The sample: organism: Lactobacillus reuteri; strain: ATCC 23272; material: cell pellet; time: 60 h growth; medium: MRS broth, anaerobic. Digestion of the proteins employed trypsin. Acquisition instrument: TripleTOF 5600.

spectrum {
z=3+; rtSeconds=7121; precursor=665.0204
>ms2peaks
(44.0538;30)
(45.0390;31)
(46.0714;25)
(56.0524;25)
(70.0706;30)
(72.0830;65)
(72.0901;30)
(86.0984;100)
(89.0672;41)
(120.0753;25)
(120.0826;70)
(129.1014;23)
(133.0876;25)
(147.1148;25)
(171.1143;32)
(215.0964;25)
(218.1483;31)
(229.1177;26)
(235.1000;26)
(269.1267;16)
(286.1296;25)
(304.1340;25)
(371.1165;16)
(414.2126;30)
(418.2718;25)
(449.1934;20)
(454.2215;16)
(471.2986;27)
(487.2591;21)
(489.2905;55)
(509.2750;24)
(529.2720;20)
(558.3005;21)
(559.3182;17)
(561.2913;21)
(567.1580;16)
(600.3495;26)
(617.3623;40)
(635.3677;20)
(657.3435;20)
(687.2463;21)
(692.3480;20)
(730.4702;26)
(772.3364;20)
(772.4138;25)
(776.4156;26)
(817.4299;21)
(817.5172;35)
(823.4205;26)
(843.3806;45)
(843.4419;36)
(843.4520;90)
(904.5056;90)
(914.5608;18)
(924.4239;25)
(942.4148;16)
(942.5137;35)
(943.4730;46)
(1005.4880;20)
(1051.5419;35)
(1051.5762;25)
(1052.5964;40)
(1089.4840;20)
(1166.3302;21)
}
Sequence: KDATAAVDAVFSSIQASLAK
P(correct): 0.99
Competing matches: -
Formula: C87H145N23O30
Mass error: -6.7 ppm
Bonds covered: 14 of 19
From protein: DNA-binding protein HU (Lreu_0765, A5VJK5)
Residues: 20-39
Taxon: Limosilactobacillus reuteri
Neutral mass: 1992.039 Da
Order not shown by the fragments: K1-A5, S17-L18
Fragment ions: 86.0984 -> imm L/I; 904.5056 -> y9; 120.0826 -> imm F; 72.0830 -> imm V; 489.2905 -> y5; 617.3623 -> y6; 843.4419 -> b9; 817.5172 -> y8; 942.5137 -> b10; 171.1143 -> internal AV; 218.1483 -> y2; 471.2986 -> y5-H2O; 600.3495 -> y6-NH3; 730.4702 -> y7; 823.4205 -> b17-NH3 2+; 418.2718 -> y4; 147.1148 -> y1; 772.4138 -> b8; 1051.5762 -> y10; 129.1014 -> y1-H2O; 487.2591 -> b5; 558.3005 -> b6; 657.3435 -> b7